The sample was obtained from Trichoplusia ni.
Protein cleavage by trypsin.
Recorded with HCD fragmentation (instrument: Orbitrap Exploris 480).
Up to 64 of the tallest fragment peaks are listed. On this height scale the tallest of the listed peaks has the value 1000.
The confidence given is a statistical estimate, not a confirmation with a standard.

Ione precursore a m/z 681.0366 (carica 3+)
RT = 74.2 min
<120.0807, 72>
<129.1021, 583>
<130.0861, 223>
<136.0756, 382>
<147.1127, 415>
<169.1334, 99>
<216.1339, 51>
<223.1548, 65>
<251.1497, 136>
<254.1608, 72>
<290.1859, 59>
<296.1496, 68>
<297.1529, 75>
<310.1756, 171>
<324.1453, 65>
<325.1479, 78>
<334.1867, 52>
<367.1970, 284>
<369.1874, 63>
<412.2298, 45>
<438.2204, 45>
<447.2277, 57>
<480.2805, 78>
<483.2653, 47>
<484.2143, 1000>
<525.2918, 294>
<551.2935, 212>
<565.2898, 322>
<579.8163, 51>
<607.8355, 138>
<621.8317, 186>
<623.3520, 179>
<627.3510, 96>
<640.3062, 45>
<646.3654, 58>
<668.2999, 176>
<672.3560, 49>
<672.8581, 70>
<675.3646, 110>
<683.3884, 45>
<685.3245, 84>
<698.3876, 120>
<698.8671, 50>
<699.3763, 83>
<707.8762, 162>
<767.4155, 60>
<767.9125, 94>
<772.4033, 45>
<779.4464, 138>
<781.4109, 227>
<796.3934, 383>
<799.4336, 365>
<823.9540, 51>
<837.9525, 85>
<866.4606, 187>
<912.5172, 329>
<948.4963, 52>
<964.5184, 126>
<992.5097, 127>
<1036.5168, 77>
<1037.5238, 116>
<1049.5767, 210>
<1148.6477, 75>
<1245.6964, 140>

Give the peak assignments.
* 147.1127 = y1 +K
* 310.1756 = y2 +Y
* 367.1970 = y3 +G
* 480.2805 = y4 +I
* 627.3510 = y5 +F
* 698.3876 = y6 +A
* 799.4336 = y7 +T
* 912.5172 = y8 +L
* 1049.5767 = y9 +H
* 525.2918 = y9++
* 1148.6477 = y10 +V
* 1245.6964 = y11 +P
* 623.3520 = y11++
* 779.4464 = y14++ +PSK
* 254.1608 = b2 +PR
* 369.1874 = b3 +D
* 484.2143 = b4 +D
* 668.2999 = b6 +PS
* 796.3934 = b7 +K
* 447.2277 = b8++ +P
* 992.5097 = b9 +V
* 565.2898 = b10++ +H
* 621.8317 = b11++ +L
* 672.3560 = b12++ +T
* 707.8762 = b13++ +A
* 781.4109 = b14++ +F
* 837.9525 = b15++ +I
* 866.4606 = b16++ +G
* 129.1021 = y1-H2O
* 130.0861 = y1-NH3
* 438.2204 = b8-H2O++
* 698.8671 = b13-H2O++
* 772.4033 = b14-H2O++
* 640.3062 = a6
* 964.5184 = a9
* 216.1339 = internal SK
* 223.1548 = internal HL-CO
* 251.1497 = internal HL
* 334.1867 = internal PVH
* 646.3654 = internal PSKPVH
* 120.0807 = imm(F)
* 136.0756 = imm(Y)
* 672.8581 = b12++ isotope

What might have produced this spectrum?
PRDDPSKPVHLTAFIGYK
Probability: 99%
Also possible: none

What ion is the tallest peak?
m/z 484.2143, ion b4, the first 4 residues (PRDD), charge 1+.